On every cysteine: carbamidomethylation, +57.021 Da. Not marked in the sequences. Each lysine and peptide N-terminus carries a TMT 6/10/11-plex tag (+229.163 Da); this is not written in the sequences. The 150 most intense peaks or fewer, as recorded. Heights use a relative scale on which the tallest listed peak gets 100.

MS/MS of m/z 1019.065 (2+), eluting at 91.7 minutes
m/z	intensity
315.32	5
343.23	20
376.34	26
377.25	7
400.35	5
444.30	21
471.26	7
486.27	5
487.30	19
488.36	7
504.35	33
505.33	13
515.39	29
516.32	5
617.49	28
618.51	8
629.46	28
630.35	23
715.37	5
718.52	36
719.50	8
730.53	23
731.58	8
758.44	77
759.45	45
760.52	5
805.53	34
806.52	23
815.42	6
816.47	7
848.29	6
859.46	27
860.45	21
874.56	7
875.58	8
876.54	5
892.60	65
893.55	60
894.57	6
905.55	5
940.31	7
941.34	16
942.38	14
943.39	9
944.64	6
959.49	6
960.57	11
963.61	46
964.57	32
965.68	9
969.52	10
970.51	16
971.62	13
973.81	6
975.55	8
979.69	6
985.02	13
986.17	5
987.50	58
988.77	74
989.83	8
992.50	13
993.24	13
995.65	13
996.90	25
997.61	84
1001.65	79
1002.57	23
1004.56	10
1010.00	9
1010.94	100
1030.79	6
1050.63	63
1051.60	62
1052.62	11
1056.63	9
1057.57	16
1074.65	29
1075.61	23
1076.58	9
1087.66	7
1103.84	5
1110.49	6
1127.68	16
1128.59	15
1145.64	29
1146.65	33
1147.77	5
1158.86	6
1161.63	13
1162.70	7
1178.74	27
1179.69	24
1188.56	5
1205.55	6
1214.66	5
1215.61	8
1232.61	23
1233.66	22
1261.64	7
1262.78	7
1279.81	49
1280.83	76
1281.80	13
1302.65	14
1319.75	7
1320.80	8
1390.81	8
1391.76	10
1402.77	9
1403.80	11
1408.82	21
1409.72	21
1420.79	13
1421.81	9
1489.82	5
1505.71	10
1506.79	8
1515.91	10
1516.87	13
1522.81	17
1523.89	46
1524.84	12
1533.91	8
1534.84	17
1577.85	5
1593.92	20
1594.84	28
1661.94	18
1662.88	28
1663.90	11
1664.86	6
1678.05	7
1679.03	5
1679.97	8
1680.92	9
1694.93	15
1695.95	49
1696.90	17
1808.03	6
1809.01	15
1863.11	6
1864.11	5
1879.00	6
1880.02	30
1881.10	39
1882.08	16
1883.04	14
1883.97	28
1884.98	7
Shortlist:
* LTANETQSASSTLQK | 0.99
Mods: only the fixed ones | Calculated monoisotopic mass: 2036.1155 Da | Intensity explained: 52% | Bonds covered: 14 of 14 | Protein: Isoform 6 of Mitogen-activated protein kinase kinase kinase kinase 4 (MAP4K4, O95819-6) | Protein positions: 869-883 | Species: Homo sapiens
Fragment annotation: 315.32 -> a(1), 343.23 -> b(1), 376.34 -> y(1), 377.25 -> y(1) M+1, 444.30 -> b(2), 486.27 -> y(2)-18, 487.30 -> a(3) or y(2)-17, 504.35 -> y(2), 505.33 -> y(2) M+1, 515.39 -> b(3), 516.32 -> b(3) M+1, 617.49 -> y(3), 618.51 -> y(3) M+1, 629.46 -> b(4), 718.52 -> y(4), 719.50 -> y(4) M+1, 730.53 -> a(5), 758.44 -> b(5), 759.45 -> b(5) M+1, 805.53 -> y(5), 859.46 -> b(6), 874.56 -> y(6)-18, 875.58 -> y(6)-17, 876.54 -> y(6)-17 M+1, 892.60 -> y(6), 959.49 -> a(7), 963.61 -> y(7), 964.57 -> y(7) M+1, 969.52 -> b(7)-18, 970.51 -> b(7)-17, 971.62 -> b(7)-17 M+1, 987.50 -> b(7), 1010.00 -> p-18(2+), 1010.94 -> p-17(2+), 1050.63 -> y(8), 1056.63 -> b(8)-18, 1057.57 -> b(8)-17, 1074.65 -> b(8), 1075.61 -> b(8) M+1, 1127.68 -> b(9)-18, 1145.64 -> b(9), 1161.63 -> y(9)-17, 1162.70 -> y(9)-17 M+1, 1178.74 -> y(9), 1179.69 -> y(9) M+1, 1214.66 -> b(10)-18, 1215.61 -> b(10)-17, 1232.61 -> b(10), 1233.66 -> b(10) M+1, 1261.64 -> y(10)-18, 1279.81 -> y(10), 1302.65 -> b(11)-17, 1319.75 -> b(11), 1390.81 -> y(11)-18, 1391.76 -> y(11)-17, 1402.77 -> b(12)-18, 1403.80 -> b(12)-17, 1408.82 -> y(11), 1409.72 -> y(11) M+1, 1420.79 -> b(12), 1421.81 -> b(12) M+1, 1515.91 -> b(13)-18, 1516.87 -> b(13)-17, 1522.81 -> y(12), 1533.91 -> b(13), 1593.92 -> y(13), 1661.94 -> b(14), 1694.93 -> y(14)

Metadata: Derived from Homo sapiens. Enzymatic digestion was performed using trypsin. Mass spectrometer Orbitrap Fusion, fragmentation CID. Fragment m/z values are accurate only to about 0.5.